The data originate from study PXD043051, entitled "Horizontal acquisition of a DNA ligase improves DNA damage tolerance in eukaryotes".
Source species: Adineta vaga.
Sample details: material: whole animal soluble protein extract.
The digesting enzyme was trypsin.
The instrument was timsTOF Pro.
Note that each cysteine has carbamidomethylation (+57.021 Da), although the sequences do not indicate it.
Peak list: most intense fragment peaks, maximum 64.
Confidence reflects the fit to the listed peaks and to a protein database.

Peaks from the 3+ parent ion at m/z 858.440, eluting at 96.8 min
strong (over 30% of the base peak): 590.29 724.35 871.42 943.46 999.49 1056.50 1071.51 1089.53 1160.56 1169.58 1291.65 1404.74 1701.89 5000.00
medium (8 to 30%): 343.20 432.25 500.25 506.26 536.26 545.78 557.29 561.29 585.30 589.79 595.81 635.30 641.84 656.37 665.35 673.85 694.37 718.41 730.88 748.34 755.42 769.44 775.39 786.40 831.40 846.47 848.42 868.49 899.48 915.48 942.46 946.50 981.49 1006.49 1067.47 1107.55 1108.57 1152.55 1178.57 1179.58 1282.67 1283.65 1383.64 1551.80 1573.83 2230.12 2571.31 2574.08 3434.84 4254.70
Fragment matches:
| m/z | ion |
|---|---|
| 1291.65 | b13 |
| 1160.56 | b12-H2O |
| 1169.58 | y10 |
| 1089.53 | b11-H2O |
| 1404.74 | b14 |
| 1282.67 | y11 |
| 635.30 | b5 |
| 585.30 | y10^2 |
| 848.42 | b8 |
| 343.20 | b3 |
| 1006.49 | b10 |
| 506.26 | b4 |
| 1178.57 | b12 |
| 641.84 | y11^2 |
| 557.29 | y5-H2O |
| 1152.55 | y10-NH3 |
Sequences that fit:
  TLQYEGGVGTTALLVNAFYEVAEK: probable, 85%
Mods: none
Calculated mass: 2572.3061 Da
Matched intensity: 34%
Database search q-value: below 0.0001